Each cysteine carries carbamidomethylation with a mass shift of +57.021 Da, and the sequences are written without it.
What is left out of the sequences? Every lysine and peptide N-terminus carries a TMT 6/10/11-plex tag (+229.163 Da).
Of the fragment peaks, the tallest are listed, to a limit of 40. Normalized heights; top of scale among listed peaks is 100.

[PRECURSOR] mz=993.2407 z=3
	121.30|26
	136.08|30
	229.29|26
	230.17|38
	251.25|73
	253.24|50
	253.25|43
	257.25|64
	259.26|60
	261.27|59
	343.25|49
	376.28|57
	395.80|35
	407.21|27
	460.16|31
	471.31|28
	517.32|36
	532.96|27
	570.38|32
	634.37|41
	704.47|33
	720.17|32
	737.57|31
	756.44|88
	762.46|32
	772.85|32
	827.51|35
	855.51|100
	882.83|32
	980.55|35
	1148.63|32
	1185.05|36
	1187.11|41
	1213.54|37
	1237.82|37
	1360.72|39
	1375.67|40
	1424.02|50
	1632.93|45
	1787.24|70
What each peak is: y1 +K = 376.28, y6 = 980.55, b1 +L = 343.25, b2 +Q = 471.31, b3 +V = 570.38, b5 +GE = 756.44, b6 +V = 855.51, y3-17 = 634.37, a6 = 827.51, intact tag = 230.17
Match: LQVGEVVTTIPTIGFNVETVQFK
Match confidence: 80%
Other contenders: n/a
Observed mass: 2976.700 Da

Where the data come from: Species of origin: Mytilus galloprovincialis. Experimental condition: material: oocytes; multiplexed conditions: seawater control, DMSO 1.5 M, ethylene glycol 1.5 M, each cryoprotectant with flash freezing or monitored slow freezing; fraction: 7. Protein digestion was performed with trypsin. These spectra were measured on LTQ Orbitrap Elite.